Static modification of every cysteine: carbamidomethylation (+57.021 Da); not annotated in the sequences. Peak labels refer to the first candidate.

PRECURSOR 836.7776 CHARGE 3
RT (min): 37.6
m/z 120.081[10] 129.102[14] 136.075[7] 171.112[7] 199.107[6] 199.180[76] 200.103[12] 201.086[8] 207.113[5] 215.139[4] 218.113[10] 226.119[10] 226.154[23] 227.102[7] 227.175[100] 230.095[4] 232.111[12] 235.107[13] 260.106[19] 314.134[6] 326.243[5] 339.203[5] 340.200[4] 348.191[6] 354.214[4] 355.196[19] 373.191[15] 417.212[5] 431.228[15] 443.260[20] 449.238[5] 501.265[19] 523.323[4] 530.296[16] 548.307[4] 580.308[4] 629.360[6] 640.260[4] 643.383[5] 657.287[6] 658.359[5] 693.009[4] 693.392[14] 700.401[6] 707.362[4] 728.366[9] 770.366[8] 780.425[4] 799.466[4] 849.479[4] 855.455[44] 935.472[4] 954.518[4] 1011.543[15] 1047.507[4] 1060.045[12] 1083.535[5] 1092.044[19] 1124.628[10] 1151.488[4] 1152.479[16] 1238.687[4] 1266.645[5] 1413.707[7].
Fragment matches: 218.113 (y2 +QA), 443.260 (y4 +PK), 1266.645 (y11), 1413.707 (y12 +F), 707.362 (y12++), 935.472 (y16++), 1092.044 (y19++ +PTD), 728.366 (y19+++), 227.175 (b2 +II), 326.243 (b3 +V), 200.103 (y2-H2O), 201.086 (y2-NH3), 1060.045 (y19-CH4SO++), 1083.535 (y19-NH3++), 199.180 (a2), 314.134 (internal PTD), 354.214 (internal PKQ), 657.287 (internal PTDTQN), 120.081 (F immonium)
Top hit: IIVPTDTQNIFFM[Oxidation]SKVTNPKQA
ID confidence: strong, 90%
Monoisotopic mass: 2507.3094 Da
Matched intensity: 44%
Backbone bonds with an ion: 7 of 21
Protein: Alpha-1-antichymotrypsin (SERPINA3, P01011)
Order taken from the database: P4-D6, T7-I10, F12-N18, P19-K20, Q21-A22

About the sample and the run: Species: Homo sapiens. Conditions of this sample: material: urine; clinical group: healthy; extract: protein fraction (ultrafiltration retentate, digested); fraction: fraction 3-5; method: LC-MS/MS, Q Exactive. Fragmentation type: HCD.